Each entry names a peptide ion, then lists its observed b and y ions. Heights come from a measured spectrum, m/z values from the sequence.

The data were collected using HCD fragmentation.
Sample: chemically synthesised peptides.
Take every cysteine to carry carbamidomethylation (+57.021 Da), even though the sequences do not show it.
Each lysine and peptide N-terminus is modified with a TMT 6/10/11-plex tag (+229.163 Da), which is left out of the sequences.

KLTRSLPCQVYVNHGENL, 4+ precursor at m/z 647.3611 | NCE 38
132.102 7 y1
246.145 12 y2
294.218 10 b1++
319.892 5 b4+++
348.903 5 b5+++
350.760 4 b2++
386.597 4 b6+++
401.284 2 b3++
418.948 7 b7+++
472.292 25 b8+++
479.334 3 b4++
514.978 100 b9+++
522.850 5 b5++
548.001 93 b10+++
569.268 11 y5
579.392 10 b6++
587.428 3 b1
602.355 63 b11+++
627.919 3 b7++
635.378 24 b12+++
673.392 26 b13+++
683.311 6 y6
707.934 28 b8++
771.963 75 b9++
781.100 3 b16+++
821.497 54 b10++
903.029 36 b11++
945.442 7 y8
952.563 11 b12++
1009.585 14 b13++

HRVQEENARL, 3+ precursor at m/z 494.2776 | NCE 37
132.102 9 y1
262.169 12 b2++
288.203 6 y2
311.703 8 b3++
359.240 10 y3
367.229 18 b1
375.732 9 b4++
440.254 13 b5++
473.283 25 y4
504.775 49 b6++
557.802 9 y9++
561.796 100 b7++
597.315 52 b8++
602.326 29 y5
731.368 33 y6
859.427 23 y7
958.495 13 y8

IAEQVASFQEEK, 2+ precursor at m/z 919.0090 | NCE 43
343.254 100 b1
376.276 60 y1
414.291 63 b2
505.318 37 y2
543.334 91 b3
634.361 18 y3
671.393 94 b4
762.419 9 y4
770.461 32 b5
841.498 24 b6
909.488 11 y5
928.530 12 b7
996.520 15 y6
1067.557 13 y7
1075.599 2 b8
1166.625 5 y8
1203.657 2 b9
1332.700 2 b10
1494.764 3 y11

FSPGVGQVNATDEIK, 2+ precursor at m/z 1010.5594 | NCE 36
376.276 100 y1
377.239 56 b1
464.271 84 b2
489.360 35 y2
717.413 21 b5
733.429 9 y4
774.435 10 b6
778.928 24 y13++
834.477 25 y5
902.493 24 b7
905.514 22 y6
1019.557 35 y7
1115.605 10 b9
1118.625 10 y8
1186.642 9 b10
1303.706 24 y10
1402.716 25 b12
1531.759 10 b13
1556.848 26 y13
1644.843 7 b14